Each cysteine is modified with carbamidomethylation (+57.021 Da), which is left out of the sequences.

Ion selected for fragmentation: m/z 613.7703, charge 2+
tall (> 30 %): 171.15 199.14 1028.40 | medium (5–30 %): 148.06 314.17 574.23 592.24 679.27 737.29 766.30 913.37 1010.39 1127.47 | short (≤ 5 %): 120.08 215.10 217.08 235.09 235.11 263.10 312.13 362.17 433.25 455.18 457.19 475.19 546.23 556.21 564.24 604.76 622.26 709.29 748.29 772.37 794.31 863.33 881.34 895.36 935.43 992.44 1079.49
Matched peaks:
148.06: y1 +E
235.09: y2 +S
455.18: y4 +YG
592.24: y5 +H
679.27: y6 +S
766.30: y7 +S
913.37: y8 +F
457.19: y8(2+)
1028.40: y9 +D
1127.47: y10 +V
564.24: y10(2+)
199.14: b2 +VV
314.17: b3 +D
772.37: b7
935.43: b8 +Y
992.44: b9 +G
1079.49: b10 +S
217.08: y2-18
574.23: y5-18
748.29: y7-18
895.36: y8-18
1010.39: y9-18
171.15: a2
604.76: precursor-18(2+)
215.10: int VD
235.11: int FS
263.10: int DF
312.13: int SSH
362.17: int VDF
475.19: int SSHY
120.08: F immonium
Ranked matches:
1) VVDFSSHYGSE	near certain, 99%
Mods: none
Formula: C54H75N13O20
Precursor neutral mass: 1225.526 Da
Stretches of unproven order: none

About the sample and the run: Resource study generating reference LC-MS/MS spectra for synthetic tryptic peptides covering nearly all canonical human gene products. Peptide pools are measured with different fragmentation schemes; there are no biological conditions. Conditions of this sample: run type: standard. Ions fragmented via HCD. Sample: chemically synthesised peptides.